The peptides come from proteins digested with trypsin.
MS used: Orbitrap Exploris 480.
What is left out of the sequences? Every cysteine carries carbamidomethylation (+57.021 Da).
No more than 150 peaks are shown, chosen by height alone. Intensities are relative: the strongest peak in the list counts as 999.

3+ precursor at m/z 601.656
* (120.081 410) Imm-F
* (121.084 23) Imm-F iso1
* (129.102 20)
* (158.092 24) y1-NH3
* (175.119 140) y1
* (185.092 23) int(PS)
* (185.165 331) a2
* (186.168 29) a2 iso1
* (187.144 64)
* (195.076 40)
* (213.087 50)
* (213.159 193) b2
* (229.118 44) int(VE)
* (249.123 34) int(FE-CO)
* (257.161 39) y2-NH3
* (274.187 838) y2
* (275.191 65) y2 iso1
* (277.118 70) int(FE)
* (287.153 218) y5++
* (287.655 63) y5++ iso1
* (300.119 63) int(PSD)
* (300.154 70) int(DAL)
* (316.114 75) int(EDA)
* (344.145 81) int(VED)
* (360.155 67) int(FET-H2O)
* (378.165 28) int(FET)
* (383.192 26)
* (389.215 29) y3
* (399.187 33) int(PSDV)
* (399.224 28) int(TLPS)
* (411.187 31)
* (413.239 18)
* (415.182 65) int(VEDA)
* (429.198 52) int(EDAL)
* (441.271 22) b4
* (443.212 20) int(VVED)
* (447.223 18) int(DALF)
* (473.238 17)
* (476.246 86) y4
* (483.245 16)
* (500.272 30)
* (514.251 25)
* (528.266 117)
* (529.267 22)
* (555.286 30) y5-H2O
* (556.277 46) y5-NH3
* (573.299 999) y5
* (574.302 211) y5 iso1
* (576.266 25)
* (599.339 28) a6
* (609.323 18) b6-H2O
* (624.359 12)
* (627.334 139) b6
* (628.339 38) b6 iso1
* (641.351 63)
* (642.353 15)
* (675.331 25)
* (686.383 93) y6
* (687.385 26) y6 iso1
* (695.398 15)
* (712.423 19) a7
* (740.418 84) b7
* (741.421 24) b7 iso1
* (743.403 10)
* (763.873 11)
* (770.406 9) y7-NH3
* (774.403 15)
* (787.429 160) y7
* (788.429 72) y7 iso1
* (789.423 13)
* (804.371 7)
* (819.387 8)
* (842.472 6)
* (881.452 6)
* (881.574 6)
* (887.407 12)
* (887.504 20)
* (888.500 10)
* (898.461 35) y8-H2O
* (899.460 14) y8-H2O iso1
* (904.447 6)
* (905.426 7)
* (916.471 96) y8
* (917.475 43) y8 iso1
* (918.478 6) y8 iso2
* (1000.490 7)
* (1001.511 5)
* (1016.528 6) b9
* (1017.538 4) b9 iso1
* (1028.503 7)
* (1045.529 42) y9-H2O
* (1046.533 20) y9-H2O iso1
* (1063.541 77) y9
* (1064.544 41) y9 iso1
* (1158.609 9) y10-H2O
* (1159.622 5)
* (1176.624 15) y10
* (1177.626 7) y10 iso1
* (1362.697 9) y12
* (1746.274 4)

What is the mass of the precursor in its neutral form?
Multiplying (m/z − 1.00728) by 3 gives a neutral mass of 1801.946 Da.

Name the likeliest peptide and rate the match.
LVVEDALFETLPSDVR
Estimated confidence: 99%
Lower-ranked matches: none found

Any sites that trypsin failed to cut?
Zero.